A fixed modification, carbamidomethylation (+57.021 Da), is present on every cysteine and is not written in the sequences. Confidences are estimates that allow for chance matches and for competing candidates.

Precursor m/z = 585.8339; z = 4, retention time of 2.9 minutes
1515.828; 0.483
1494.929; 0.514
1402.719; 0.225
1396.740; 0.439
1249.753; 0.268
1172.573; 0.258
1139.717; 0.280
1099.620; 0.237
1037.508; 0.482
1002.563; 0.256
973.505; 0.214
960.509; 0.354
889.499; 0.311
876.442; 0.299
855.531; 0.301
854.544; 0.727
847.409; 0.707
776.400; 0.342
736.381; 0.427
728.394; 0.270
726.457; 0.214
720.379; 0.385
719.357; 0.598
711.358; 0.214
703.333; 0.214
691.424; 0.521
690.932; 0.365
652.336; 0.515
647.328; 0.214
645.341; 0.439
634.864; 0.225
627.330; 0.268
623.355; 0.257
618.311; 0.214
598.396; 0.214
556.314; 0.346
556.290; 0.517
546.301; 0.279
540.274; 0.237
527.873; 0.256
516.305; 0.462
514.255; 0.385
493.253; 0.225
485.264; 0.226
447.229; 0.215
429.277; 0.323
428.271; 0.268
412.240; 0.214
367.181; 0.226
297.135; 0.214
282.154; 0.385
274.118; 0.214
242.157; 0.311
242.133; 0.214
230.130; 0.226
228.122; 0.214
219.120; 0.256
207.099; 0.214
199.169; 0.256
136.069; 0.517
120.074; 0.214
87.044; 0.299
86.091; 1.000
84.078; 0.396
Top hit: KINEAYQILQTALKQGLPALK
Conf.: tentative
Alternative assignments: KLNEAYQILQTALKQGLPALK [tentative]
These differ only by I and L, which have the same mass.
Fragment ions for the first candidate:
485.264: b4
556.314: b5
598.396: y6
690.932: y13++
726.457: y7
854.544: y8
960.509: b8
1139.717: y11
1249.753: y12-H2O

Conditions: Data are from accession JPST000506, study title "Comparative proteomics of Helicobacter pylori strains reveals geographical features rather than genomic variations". The sample: organism: Helicobacter pylori. Proteins were digested with trypsin.